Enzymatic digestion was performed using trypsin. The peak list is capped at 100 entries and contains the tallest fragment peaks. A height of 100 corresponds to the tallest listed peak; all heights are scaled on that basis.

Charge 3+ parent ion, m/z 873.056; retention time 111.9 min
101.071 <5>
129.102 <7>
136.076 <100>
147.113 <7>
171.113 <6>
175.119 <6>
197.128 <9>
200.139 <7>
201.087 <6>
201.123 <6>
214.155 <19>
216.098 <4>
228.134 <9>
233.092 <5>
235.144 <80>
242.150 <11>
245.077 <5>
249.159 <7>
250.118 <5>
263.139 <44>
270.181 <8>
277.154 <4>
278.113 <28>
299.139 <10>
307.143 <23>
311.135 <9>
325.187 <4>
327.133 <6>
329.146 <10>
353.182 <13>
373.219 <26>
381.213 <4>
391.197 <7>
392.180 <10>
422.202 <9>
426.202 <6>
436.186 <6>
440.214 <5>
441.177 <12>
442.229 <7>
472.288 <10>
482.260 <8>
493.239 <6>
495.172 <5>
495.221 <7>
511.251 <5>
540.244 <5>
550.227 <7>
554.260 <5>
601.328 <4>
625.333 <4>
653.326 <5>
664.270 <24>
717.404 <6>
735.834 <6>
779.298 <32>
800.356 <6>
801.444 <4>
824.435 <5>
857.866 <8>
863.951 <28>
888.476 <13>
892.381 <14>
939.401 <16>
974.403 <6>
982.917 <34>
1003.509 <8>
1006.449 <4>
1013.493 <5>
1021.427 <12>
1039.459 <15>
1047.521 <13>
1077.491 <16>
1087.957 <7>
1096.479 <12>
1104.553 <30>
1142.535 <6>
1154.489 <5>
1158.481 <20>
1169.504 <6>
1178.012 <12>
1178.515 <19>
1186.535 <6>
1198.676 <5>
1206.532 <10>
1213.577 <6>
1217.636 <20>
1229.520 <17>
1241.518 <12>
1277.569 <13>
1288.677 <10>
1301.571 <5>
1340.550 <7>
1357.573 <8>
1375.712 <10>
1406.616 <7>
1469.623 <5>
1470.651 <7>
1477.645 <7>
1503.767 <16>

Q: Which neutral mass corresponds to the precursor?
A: Evaluating 3 × (m/z − 1.00728) gives 2616.146 Da.

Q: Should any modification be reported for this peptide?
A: Yes, this peptide has deamidation on N16 and carbamidomethylation on C20.

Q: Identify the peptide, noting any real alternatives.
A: {"VYYNLSYDELQAHEIN[+0.9840]NNEC[+57.0215]K": "95%"}

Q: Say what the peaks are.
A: {"147.113": "y1", "307.143": "y2", "436.186": "y3", "550.227": "y4", "664.270": "y5", "779.298": "y6", "892.381": "y7", "1021.427": "y8", "1158.481": "y9", "1229.520": "y10", "1357.573": "y11", "1470.651": "y12", "735.834": "y12^2", "800.356": "y13^2", "857.866": "y14^2", "939.401": "y15^2", "982.917": "y16^2", "1039.459": "y17^2", "1096.479": "y18^2", "1178.012": "y19^2", "263.139": "b2", "426.202": "b3", "540.244": "b4", "653.326": "b5", "129.102": "y1-H2O", "1340.550": "y11-NH3", "974.403": "y16-NH3^2", "1087.957": "y18-NH3^2", "1169.504": "y19-NH3^2", "235.144": "a2", "625.333": "a5", "200.139": "internal NL-CO", "201.123": "internal LS", "214.155": "internal LQ-CO", "228.134": "internal NL", "242.150": "internal LQ", "245.077": "internal DE", "250.118": "internal YN-CO", "278.113": "internal YN", "299.139": "internal YY-CO", "327.133": "internal YY", "391.197": "internal YNL", "441.177": "internal YYN", "442.229": "internal ELQA", "495.172": "internal SYDE", "495.221": "internal HEIN[+0.9840]", "554.260": "internal YYNL", "101.071": "imm Q", "136.076": "imm Y", "1178.515": "y19^2 M+1"}

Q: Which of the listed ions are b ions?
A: b2, b3, b4 and b5.